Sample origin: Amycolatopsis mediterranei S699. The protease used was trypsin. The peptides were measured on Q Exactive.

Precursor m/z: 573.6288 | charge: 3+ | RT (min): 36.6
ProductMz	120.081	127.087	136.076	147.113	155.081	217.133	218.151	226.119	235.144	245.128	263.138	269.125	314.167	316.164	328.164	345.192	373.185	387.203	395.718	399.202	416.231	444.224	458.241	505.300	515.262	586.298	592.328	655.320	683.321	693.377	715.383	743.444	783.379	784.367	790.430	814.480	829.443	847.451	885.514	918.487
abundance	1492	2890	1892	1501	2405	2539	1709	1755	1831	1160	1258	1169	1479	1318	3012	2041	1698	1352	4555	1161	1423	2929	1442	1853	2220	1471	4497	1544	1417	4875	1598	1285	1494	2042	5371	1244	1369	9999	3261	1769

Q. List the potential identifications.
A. AGPFAAANTAGPTSSSLAK
Estimated probability: 99%

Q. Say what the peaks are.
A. y1 = 147.113 | y2 = 218.151 | y5 = 505.300 | y6 = 592.328 | y7 = 693.377 | y8 = 790.430 | y8^2 = 395.718 | y9 = 847.451 | y10 = 918.487 | b3 = 226.119 | b4 = 373.185 | b5 = 444.224 | b6 = 515.262 | b7 = 586.298 | y8-17^2 = 387.203 | y9-18 = 829.443 | b8-17 = 683.321 | b9-18 = 783.379 | b9-17 = 784.367 | a4 = 345.192 | a5 = 416.231 | GP-28 internal = 127.087 | GP internal = 155.081 | PF-28 internal = 217.133 | PF internal = 245.128 | PFA internal = 316.164 | AAAN internal = 328.164 | PFAAA internal = 458.241 | Imm-F = 120.081

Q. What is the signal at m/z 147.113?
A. What appears at m/z 147.113 is y1, namely the last residue (K), charge 1+.

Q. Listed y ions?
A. y1, y2, y5, y6, y7, y8, y9 and y10.